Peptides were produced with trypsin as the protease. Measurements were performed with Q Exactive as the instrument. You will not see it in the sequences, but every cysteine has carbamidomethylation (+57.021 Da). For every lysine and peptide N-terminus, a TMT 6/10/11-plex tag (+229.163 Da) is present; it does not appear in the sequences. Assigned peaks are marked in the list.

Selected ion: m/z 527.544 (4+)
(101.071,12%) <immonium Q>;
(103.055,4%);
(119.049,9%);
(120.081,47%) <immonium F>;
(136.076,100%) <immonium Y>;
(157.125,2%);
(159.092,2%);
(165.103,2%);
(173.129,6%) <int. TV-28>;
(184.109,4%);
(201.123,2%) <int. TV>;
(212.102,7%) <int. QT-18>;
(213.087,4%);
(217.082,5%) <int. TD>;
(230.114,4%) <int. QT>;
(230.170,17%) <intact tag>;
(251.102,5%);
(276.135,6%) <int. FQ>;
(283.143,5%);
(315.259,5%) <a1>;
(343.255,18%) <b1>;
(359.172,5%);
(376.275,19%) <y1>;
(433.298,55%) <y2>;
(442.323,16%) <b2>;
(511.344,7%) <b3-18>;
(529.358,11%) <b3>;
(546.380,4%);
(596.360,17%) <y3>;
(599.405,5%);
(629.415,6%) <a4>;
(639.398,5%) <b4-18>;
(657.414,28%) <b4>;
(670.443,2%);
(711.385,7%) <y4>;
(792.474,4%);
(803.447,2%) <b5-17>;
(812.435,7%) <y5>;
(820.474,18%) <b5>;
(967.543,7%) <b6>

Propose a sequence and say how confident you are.
LVSQYFQTVTDYGK
Posterior probability: 0.99

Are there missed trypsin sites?
Missed sites: 0.

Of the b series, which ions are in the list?
b1, b2, b3, b4, b5 and b6.

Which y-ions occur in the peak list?
y1, y2, y3, y4 and y5.